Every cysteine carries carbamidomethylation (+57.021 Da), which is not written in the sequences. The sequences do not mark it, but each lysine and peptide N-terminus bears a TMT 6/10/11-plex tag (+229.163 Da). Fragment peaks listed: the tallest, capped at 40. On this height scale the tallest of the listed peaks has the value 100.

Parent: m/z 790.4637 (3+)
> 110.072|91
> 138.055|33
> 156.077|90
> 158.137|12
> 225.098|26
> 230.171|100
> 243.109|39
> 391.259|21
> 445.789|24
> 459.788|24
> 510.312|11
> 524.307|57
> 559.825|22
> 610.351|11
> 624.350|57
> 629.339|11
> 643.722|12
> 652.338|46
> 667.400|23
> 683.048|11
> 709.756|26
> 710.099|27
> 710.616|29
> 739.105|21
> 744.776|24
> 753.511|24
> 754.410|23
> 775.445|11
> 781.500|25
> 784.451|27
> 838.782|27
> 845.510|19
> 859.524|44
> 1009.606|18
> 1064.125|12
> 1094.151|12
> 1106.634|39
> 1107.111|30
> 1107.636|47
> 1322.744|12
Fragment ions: 156.077 is y1; 243.109 is y2; 652.338 is y6; 1009.606 is y7; 1322.744 is y10; 781.500 is b3; 391.259 is b3²⁺; 459.788 is b4²⁺; 524.307 is b5²⁺; 559.825 is b6²⁺; 624.350 is b7²⁺; 859.524 is b9²⁺; 1064.125 is b13²⁺; 1107.636 is b14²⁺; 225.098 is y2-H2O; 753.511 is a3; 784.451 is p-H2O³⁺; 110.072 is immonium H; 230.171 is cleaved tag
Possible peptides: {"KGHHEAEIKPLAQSH": 0.65, "KGHHEAELKPLAQSH": 0.35}
Neutral mass: 2368.369 Da

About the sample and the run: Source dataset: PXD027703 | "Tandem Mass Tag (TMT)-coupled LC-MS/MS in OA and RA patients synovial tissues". The sample under study is from Homo sapiens. Recorded for this sample: run type: fraction series; material: synovial tissue; mixed groups: rheumatoid arthritis pools and osteoarthritis pools; extract: high pH reversed-phase peptide fraction. Proteolysis: trypsin. Peptides were fragmented with HCD and the spectra were recorded on Q Exactive.